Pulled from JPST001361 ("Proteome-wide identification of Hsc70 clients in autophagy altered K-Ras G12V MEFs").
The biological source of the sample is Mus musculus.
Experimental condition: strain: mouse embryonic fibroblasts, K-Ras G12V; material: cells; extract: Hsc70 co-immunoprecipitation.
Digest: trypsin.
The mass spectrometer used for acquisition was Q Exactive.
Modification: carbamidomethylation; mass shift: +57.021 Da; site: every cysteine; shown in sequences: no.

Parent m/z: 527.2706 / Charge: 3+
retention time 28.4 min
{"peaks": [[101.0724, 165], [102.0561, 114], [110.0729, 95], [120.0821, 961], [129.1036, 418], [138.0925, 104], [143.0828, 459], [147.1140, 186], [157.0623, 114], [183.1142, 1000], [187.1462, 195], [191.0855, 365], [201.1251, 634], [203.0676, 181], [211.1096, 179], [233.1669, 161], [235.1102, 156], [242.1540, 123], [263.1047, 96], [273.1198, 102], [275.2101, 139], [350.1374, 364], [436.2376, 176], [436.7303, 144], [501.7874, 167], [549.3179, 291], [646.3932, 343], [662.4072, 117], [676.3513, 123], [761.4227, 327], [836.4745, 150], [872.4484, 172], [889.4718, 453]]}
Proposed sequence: EVSDFIQDSGQVKK
How sure: firm
Modified residues: none | Chemical formula: C68H110N18O25 | Theoretical neutral mass: 1578.7890 Da | Mass error: +0.6 ppm | Explained intensity: 60% | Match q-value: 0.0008 | Organism: Mus musculus | Order not fixed by the main ion series: E1-V2, S3-F5, I6-Q7, S9-V12
Marked peaks:
120.0821: imm F
201.1251: a2
129.1036: y1-H2O
350.1374: SDF internal
646.3932: y6
761.4227: y7
147.1140: y1
203.0676: SD internal
211.1096: b2-H2O
436.2376: y8-H2O++
872.4484: y8-NH3
501.7874: y9++
101.0724: imm Q
235.1102: DF-CO internal
436.7303: y8-NH3++
275.2101: y2
242.1540: IQ internal
676.3513: y12++
102.0561: a1
273.1198: SGQ internal
263.1047: DF internal